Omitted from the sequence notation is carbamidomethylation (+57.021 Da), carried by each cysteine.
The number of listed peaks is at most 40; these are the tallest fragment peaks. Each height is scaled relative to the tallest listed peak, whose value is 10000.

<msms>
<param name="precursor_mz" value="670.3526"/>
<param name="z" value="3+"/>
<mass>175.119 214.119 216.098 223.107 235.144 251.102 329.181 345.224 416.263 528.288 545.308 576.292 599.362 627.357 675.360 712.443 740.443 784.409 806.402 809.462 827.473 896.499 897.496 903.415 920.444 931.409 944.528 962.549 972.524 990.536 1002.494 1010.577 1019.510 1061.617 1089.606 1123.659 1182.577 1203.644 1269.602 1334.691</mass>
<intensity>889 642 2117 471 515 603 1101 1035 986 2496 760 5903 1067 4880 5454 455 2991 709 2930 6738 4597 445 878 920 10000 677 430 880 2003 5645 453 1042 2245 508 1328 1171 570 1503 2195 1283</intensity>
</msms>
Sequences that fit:
1) RIGSNVLSYVNMVCAGLR [0.99]
PTMs: only the fixed ones
Share of listed intensity explained: 88%
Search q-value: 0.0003
Precursor neutral mass: 2008.036 Da
Order not fixed by the main ion series: R1-N5, G16-L17
Fragment matches:
175.119: y1
345.224: y3
416.263: y4
576.292: y5
675.360: y6
806.402: y7
920.444: y8
1019.510: y9
1182.577: y10
1269.602: y11
528.288: b5
627.357: b6
740.443: b7
827.473: b8
990.536: b9
1089.606: b10
545.308: b10(2+)
1203.644: b11
1334.691: b12
903.415: y8-17
1002.494: y9-17
809.462: b8-18
972.524: b9-18
599.362: a6
712.443: a7
1061.617: a10
214.119: NV internal
223.107: SY-28 internal
251.102: SY internal

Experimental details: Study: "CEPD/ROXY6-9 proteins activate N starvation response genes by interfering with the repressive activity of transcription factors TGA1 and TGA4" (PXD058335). Biological source: Arabidopsis thaliana. Sample details: strain: Col-0; material: root; treatment: biotin 150 µM, 1 h; extract: streptavidin pull-down of biotinylated proteins. Peptides were produced with trypsin as the protease. The data come from Q Exactive HF. Fragment peaks have been charge-reduced to 1+ wherever their charge could be determined.